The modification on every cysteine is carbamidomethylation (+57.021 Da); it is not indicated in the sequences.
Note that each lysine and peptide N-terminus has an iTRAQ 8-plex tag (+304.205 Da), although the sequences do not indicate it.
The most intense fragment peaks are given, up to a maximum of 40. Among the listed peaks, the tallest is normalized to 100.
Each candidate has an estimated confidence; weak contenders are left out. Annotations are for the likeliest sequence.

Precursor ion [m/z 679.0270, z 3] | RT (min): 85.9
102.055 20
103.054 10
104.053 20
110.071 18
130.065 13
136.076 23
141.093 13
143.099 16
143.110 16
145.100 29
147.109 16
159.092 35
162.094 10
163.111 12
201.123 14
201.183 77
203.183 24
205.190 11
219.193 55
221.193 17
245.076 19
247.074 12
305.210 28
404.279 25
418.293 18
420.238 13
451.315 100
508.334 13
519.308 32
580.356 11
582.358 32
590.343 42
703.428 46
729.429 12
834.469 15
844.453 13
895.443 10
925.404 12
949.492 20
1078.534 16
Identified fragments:
y1: 451.315
y2: 582.358
y3: 729.429
y4: 844.453
b1: 404.279
b2: 519.308
b3: 590.343
b4: 703.428
b5: 834.469
b6: 949.492
b7: 1078.534
immonium E: 102.055
immonium M: 104.053
intact tag: 305.210
Interpretation: VDALMDEIN(+0.98)FMK
How sure: 99%
Modifications: deamidation on N9
Formula: C76[13C]14H147N19[15N]2O27S2
Error: -1.7 ppm
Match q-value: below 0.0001
Source protein: Keratin, type II cytoskeletal 5 (KRT5, P13647)
Location: 293-304
Species: Homo sapiens
Order not shown by the fragments: none

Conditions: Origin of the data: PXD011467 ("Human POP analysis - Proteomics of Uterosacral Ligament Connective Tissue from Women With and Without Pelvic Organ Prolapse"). This one is from Homo sapiens. Sample details: material: uterosacral ligament connective tissue. Protein digestion was performed with trypsin. The spectra were recorded on Q Exactive.